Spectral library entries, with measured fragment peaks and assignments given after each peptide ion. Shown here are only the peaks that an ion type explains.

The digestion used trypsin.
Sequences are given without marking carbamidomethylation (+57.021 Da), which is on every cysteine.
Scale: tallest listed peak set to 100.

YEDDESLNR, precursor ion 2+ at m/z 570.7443
84.044 3 (immonium E-H2O),
86.096 9 (immonium L/I),
102.055 7 (immonium E),
136.076 100 (immonium Y),
175.119 10 (y1),
265.118 54 (a2),
272.135 5 (y2-NH3),
289.163 8 (y2),
293.113 19 (b2),
402.245 3 (y3),
408.140 2 (b3),
489.277 19 (y4),
600.311 3 (y5-H2O),
618.320 21 (y5),
716.324 2 (y6-NH3),
733.352 15 (y6),
848.374 49 (y7),
959.400 3 (y8-H2O),
977.419 14 (y8)
Confidence: confident, 99%

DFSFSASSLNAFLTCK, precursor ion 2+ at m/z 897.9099
235.106 100 (a2),
263.102 51 (b2),
299.171 9 (LNA internal),
307.144 49 (y2),
322.136 18 (a3),
332.124 62 (b3-H2O),
333.158 9 (NAF internal),
350.129 33 (b3),
408.192 54 (y3),
503.269 8 (y4-H2O),
521.274 43 (y4),
637.272 10 (b6-H2O),
668.340 40 (y5),
739.373 22 (y6),
853.424 10 (y7),
966.504 12 (y8),
1053.535 22 (y9),
1140.576 35 (y10),
1211.608 15 (y11),
1298.643 25 (y12)
Confidence: confident, 99%

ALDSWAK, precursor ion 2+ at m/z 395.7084
60.045 3 (immonium S),
84.081 11 (immonium K-NH3),
86.096 100 (immonium L/I),
88.039 1 (immonium D),
129.102 12 (y1-H2O),
130.086 5 (y1-NH3),
147.113 9 (y1),
157.133 54 (a2),
159.091 15 (immonium W),
185.128 10 (b2),
200.139 2 (y2-H2O),
201.123 2 (y2-NH3),
218.150 11 (y2),
229.119 1 (LD internal),
274.119 1 (SW internal),
371.135 6 (DSW-H2O internal),
389.144 3 (DSW internal),
404.228 4 (y3),
460.181 2 (DSWA internal),
491.258 5 (y4),
606.287 14 (y5),
719.367 2 (y6)
Confidence: confident, 99%

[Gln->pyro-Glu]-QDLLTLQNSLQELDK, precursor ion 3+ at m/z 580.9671
147.115 25 (y1),
340.150 28 (b3),
375.219 28 (y3),
425.237 39 (a4),
453.234 39 (b4),
504.266 28 (y4),
554.279 47 (b5),
614.311 40 (y5-H2O),
615.305 44 (y5-NH3),
632.321 100 (y5),
745.414 62 (y6),
832.431 37 (y7),
946.482 90 (y8),
1057.514 56 (y9-NH3),
1074.550 31 (y9)
Confidence: confident, 99%